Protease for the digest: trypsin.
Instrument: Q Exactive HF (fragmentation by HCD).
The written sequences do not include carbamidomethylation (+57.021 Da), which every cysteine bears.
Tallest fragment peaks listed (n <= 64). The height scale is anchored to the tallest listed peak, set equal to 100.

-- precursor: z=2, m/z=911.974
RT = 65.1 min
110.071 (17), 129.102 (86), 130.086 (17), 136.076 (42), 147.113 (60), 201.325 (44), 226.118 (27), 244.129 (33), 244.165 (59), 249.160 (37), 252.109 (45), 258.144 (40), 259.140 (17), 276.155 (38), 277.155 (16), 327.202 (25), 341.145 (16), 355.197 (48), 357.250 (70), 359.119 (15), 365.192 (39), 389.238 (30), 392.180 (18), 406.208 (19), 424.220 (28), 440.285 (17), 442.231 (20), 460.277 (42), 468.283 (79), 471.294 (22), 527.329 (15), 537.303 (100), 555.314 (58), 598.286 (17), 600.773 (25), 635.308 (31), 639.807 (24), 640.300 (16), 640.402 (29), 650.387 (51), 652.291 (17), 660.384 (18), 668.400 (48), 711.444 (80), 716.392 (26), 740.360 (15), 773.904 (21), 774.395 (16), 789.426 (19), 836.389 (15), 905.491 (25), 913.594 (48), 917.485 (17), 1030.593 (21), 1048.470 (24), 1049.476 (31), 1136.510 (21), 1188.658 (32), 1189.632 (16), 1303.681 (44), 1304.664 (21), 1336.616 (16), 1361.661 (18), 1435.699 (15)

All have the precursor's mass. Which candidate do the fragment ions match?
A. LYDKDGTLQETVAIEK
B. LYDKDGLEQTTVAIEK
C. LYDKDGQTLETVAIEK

Option A, LYDKDGTLQETVAIEK. In terms of matched b and y ions, the counts are 16 for A, 13 for B and 14 for C.

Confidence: 99%
Annotation: {"y1-H2O+": 129.10, "y1+": 147.11, "y12+": 1303.68, "y4+": 460.28, "imm. Y": 136.08, "y2-H2O+": 258.14, "y2+": 276.16, "a2+": 249.16, "y11+": 1188.66, "b5+": 635.31, "y3+": 389.24, "y13++": 716.39, "y9+": 1030.59, "y14++": 773.90, "y7+": 789.43, "y6+": 660.38, "b3+": 392.18, "y1-NH3+": 130.09, "b2-H2O+": 259.14, "y8+": 917.49, "b2+": 277.16, "b14++": 774.40}